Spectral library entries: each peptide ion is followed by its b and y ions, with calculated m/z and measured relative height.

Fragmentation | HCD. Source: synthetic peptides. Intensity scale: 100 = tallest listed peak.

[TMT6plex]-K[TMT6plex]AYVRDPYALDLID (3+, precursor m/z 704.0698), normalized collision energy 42
[1522.878, 7.0] (b9)
[1451.841, 1.4] (b8)
[1191.725, 1.4] (b6)
[932.540, 1.4] (b12 2+)
[920.597, 7.0] (b4)
[875.998, 100.0] (b11 2+)
[821.529, 7.0] (b3)
[818.485, 16.9] (b10 2+)
[761.943, 46.5] (b9 2+)
[726.424, 35.2] (b8 2+)
[658.465, 7.0] (b2)
[644.893, 5.6] (b7 2+)
[596.366, 100.0] (b6 2+)
[587.428, 16.9] (b1)
[538.853, 22.5] (b5 2+)
[460.802, 15.5] (b4 2+)
[411.268, 23.9] (b3 2+)
[329.736, 8.5] (b2 2+)
[294.218, 11.3] (b1 2+)
[247.129, 28.2] (y2)
[134.045, 5.6] (y1)

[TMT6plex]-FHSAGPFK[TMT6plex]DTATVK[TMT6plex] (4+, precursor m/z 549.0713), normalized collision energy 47
[863.504, 4.0] (y6)
[761.456, 2.0] (y10 2+)
[748.477, 6.0] (y5)
[732.945, 2.0] (y9 2+)
[729.388, 13.0] (b5)
[723.401, 2.0] (b9 2+)
[684.419, 3.0] (y8 2+)
[672.367, 9.0] (b4)
[647.429, 11.0] (y4)
[610.884, 4.0] (y7 2+)
[601.330, 16.0] (b3)
[576.392, 23.0] (y3)
[514.298, 42.0] (b2)
[475.344, 31.0] (y2)
[413.724, 2.0] (b6 2+)
[377.239, 100.0] (b1)
[376.276, 92.0] (y1)
[365.198, 23.0] (b5 2+)
[336.687, 9.0] (b4 2+)
[301.168, 62.0] (b3 2+)
[257.652, 95.0] (b2 2+)

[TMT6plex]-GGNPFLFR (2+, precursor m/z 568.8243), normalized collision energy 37
[850.457, 5.0] (y7)
[815.461, 31.0] (b6)
[793.436, 2.0] (y6)
[702.377, 60.0] (b5)
[679.393, 17.0] (y5)
[582.340, 2.0] (y4)
[555.309, 8.0] (b4)
[458.256, 100.0] (b3)
[435.271, 7.0] (y3)
[344.213, 7.0] (b2)
[322.187, 8.0] (y2)
[287.192, 4.0] (b1)
[175.119, 58.0] (y1)

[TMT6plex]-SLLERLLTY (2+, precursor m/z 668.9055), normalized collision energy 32
[1155.730, 2.0] (b8)
[1054.682, 8.0] (b7)
[1020.609, 27.0] (y8)
[941.598, 3.0] (b6)
[907.525, 20.0] (y7)
[828.514, 4.0] (b5)
[794.441, 12.0] (y6)
[672.413, 41.0] (b4)
[665.398, 39.0] (y5)
[578.369, 100.0] (b8 2+)
[543.370, 47.0] (b3)
[527.845, 62.0] (b7 2+)
[471.303, 21.0] (b6 2+)
[430.286, 27.0] (b2)
[414.761, 61.0] (b5 2+)
[396.213, 3.0] (y3)
[317.202, 29.0] (b1)
[283.129, 52.0] (y2)
[182.081, 18.0] (y1)

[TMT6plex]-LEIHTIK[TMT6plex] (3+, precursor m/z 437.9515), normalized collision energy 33
[727.466, 3.0] (y4)
[722.440, 5.0] (b4)
[590.407, 74.0] (y3)
[585.381, 87.0] (b3)
[489.360, 64.0] (y2)
[472.297, 100.0] (b2)
[468.789, 4.0] (b6 2+)
[420.779, 3.0] (y5 2+)
[412.247, 21.0] (b5 2+)
[376.276, 74.0] (y1)
[364.237, 14.0] (y4 2+)
[361.724, 39.0] (b4 2+)
[343.254, 10.0] (b1)

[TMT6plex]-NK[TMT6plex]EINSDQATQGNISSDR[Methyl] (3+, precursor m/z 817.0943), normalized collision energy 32
[1506.678, 4.0] (y14)
[1458.795, 2.0] (b9)
[1392.635, 5.0] (y13)
[1387.758, 3.0] (b8)
[1305.603, 3.0] (y12)
[1259.700, 5.0] (b7)
[1190.576, 18.0] (y11)
[1131.074, 11.0] (b17 2+)
[1062.517, 16.0] (y10)
[1057.641, 3.0] (b5)
[991.480, 26.0] (y9)
[986.529, 8.0] (b14 2+)
[943.598, 4.0] (b4)
[929.987, 14.0] (b13 2+)
[890.433, 17.0] (y8)
[872.965, 10.0] (b12 2+)
[844.454, 18.0] (b11 2+)
[780.425, 28.0] (b10 2+)
[762.374, 31.0] (y7)
[729.901, 47.0] (b9 2+)
[705.353, 9.0] (y6)
[694.383, 52.0] (b8 2+)
[630.353, 100.0] (b7 2+)
[591.310, 6.0] (y5)
[572.840, 10.0] (b6 2+)
[529.324, 16.0] (b5 2+)
[478.226, 14.0] (y4)
[472.302, 20.0] (b4 2+)
[415.760, 21.0] (b3 2+)
[391.194, 4.0] (y3)
[351.239, 2.0] (b2 2+)
[344.213, 4.0] (b1)
[304.162, 2.0] (y2)
[189.135, 33.0] (y1)

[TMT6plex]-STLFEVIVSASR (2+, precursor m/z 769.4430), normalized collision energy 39
[1363.767, 7.0] (b11)
[1221.684, 19.0] (y11)
[1205.698, 4.0] (b9)
[1120.636, 17.0] (y10)
[1118.666, 10.0] (b8)
[1019.597, 33.0] (b7)
[1007.552, 31.0] (y9)
[906.513, 77.0] (b6)
[860.484, 22.0] (y8)
[807.445, 100.0] (b5)
[731.441, 38.0] (y7)
[678.402, 35.0] (b4)
[632.373, 18.0] (y6)
[531.334, 53.0] (b3)
[519.289, 19.0] (y5)
[420.220, 23.0] (y4)
[418.250, 59.0] (b2)
[333.188, 12.0] (y3)
[317.202, 64.0] (b1)
[262.151, 13.0] (y2)
[175.119, 76.0] (y1)

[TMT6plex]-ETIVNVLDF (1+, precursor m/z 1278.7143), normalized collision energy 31
[1113.635, 36.0] (b8)
[998.608, 25.0] (b7)
[885.524, 67.0] (b6)
[786.456, 100.0] (b5)
[672.413, 67.0] (b4)
[573.345, 66.0] (b3)
[460.260, 38.0] (b2)
[359.213, 15.0] (b1)

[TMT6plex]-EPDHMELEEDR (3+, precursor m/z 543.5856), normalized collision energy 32
[968.435, 1.0] (b6)
[921.398, 35.0] (y7)
[839.392, 1.0] (b5)
[790.358, 58.0] (y6)
[727.819, 5.0] (b10 2+)
[708.351, 27.0] (b4)
[670.306, 4.0] (b9 2+)
[661.315, 39.0] (y5)
[635.772, 6.0] (y10 2+)
[605.784, 7.0] (b8 2+)
[571.292, 85.0] (b3)
[548.231, 20.0] (y4)
[541.263, 10.0] (b7 2+)
[529.732, 11.0] (y8 2+)
[484.721, 45.0] (b6 2+)
[461.203, 2.0] (y7 2+)
[456.266, 1.0] (b2)
[420.200, 19.0] (b5 2+)
[419.188, 9.0] (y3)
[359.213, 13.0] (b1)
[354.679, 100.0] (b4 2+)
[290.146, 16.0] (y2)
[175.119, 21.0] (y1)

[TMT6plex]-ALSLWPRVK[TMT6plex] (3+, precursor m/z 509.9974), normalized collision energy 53
[914.577, 2.0] (y5)
[897.540, 2.0] (b6)
[800.487, 2.0] (b5)
[728.498, 3.0] (y4)
[614.407, 26.0] (b4)
[527.324, 1.0] (b7 2+)
[501.323, 100.0] (b3)
[475.344, 26.0] (y2)
[457.792, 1.0] (y5 2+)
[414.291, 64.0] (b2)
[376.276, 41.0] (y1)
[364.753, 4.0] (y4 2+)
[301.207, 71.0] (b1)